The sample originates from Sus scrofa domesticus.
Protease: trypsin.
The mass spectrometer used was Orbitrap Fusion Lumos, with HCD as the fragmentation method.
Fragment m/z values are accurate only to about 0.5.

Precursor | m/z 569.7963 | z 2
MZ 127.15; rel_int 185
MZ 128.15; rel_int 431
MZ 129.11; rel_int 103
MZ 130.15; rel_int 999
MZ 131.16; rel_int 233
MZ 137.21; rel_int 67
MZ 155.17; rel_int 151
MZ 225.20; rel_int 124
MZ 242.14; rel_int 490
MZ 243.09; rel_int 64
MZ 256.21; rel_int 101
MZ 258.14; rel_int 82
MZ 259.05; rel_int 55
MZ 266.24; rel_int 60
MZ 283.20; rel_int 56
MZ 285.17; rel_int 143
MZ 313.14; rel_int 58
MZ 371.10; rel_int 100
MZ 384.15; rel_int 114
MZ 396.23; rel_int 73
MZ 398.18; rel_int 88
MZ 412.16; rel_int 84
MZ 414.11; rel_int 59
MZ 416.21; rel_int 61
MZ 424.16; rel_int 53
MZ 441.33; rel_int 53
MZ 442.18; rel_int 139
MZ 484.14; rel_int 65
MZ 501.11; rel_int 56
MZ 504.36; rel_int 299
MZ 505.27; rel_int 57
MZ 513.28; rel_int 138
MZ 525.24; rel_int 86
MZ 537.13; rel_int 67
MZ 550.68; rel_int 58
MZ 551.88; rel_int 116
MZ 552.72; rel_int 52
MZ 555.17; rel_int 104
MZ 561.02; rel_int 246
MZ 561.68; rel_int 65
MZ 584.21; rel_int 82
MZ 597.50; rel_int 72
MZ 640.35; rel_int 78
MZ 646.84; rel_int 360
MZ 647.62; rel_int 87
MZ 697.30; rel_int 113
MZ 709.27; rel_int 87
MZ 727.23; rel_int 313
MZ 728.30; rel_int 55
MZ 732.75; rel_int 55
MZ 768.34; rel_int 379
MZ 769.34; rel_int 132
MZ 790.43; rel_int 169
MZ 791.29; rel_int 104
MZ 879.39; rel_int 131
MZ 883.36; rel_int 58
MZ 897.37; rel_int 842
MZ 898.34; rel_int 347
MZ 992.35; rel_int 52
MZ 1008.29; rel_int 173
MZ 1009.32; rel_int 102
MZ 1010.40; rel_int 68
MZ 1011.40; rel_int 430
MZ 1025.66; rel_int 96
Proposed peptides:
* IQEGADELQK(+8.01) - near certain
PTMs: a heavy SILAC label on K10
Mass error: +2.0 ppm
Species: Sus scrofa
Residues whose order the peaks leave open: G4-A5
Ion assignments: 897.37 -> y8, 242.14 -> b2, 768.34 -> y7, 898.34 -> y8 13C, 561.02 -> parent-H2O++, 155.17 -> y1, 513.28 -> y9++, 769.34 -> y7 13C, 879.39 -> y8-H2O, 225.20 -> b2-NH3, 371.10 -> b3, 1025.66 -> y9, 525.24 -> y4, 640.35 -> y5, 396.23 -> y3, 137.21 -> y1-H2O, 266.24 -> y2-NH3, 283.20 -> y2